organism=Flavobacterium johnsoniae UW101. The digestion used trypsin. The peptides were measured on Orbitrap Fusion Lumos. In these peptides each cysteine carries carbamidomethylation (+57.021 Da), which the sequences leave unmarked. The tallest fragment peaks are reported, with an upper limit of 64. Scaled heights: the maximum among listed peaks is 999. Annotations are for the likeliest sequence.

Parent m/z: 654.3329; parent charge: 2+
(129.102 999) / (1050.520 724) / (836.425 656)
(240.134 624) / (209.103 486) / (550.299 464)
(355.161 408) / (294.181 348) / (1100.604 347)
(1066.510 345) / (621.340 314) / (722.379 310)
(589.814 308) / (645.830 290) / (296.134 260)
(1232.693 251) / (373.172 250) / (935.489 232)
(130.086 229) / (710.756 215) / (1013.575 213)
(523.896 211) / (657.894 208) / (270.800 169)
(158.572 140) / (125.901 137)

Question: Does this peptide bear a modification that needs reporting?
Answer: None.

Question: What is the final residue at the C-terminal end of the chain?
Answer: K, lysine.

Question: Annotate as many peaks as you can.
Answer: {"294.181": "y2 +FK", "550.299": "y5 +GAQ", "621.340": "y6 +A", "722.379": "y7 +T", "836.425": "y8 +N", "935.489": "y9 +V", "1050.520": "y10 +D", "589.814": "y11^2 +K", "373.172": "b3 +EKD", "129.102": "y1-H2O", "130.086": "y1-NH3", "240.134": "b2-H2O", "355.161": "b3-H2O"}

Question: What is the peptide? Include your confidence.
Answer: EKDVNTAGAQFK, 99%